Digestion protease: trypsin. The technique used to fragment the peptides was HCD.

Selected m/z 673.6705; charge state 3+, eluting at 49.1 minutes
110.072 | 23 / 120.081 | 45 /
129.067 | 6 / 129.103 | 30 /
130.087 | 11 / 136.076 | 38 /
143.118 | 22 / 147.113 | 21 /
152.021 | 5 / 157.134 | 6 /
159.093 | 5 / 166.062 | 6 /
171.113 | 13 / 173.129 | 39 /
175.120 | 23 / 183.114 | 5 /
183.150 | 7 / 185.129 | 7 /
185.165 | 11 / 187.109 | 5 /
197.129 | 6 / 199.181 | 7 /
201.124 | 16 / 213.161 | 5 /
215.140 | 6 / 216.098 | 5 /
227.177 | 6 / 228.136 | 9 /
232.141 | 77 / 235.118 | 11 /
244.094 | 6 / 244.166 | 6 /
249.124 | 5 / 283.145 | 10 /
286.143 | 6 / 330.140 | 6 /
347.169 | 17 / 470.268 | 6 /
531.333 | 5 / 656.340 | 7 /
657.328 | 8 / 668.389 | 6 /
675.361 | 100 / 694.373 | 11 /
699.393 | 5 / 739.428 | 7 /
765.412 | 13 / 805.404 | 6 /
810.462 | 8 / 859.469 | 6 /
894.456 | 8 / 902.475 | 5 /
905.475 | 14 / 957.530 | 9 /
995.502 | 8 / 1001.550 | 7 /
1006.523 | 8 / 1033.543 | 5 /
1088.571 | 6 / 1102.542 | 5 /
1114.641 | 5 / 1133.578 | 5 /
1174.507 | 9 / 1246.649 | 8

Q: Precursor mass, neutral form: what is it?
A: 2017.990 Da, from (m/z − 1.00728) × 3.

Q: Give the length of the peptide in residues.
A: A total of 19 residues.

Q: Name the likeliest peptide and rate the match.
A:
1. TVTNDELSAMFAAHGTVVR: 99%

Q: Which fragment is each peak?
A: 120.081 -> immonium F | 173.129 -> a2 | 110.072 -> immonium H | 175.120 -> y1 | 201.124 -> b2 | 957.530 -> y9 | 810.462 -> y8 | 1246.649 -> y12 | 739.428 -> y7 | 1088.571 -> y10 | 668.389 -> y6 | 470.268 -> y9-H2O++ | 531.333 -> y5 | 183.114 -> b2-H2O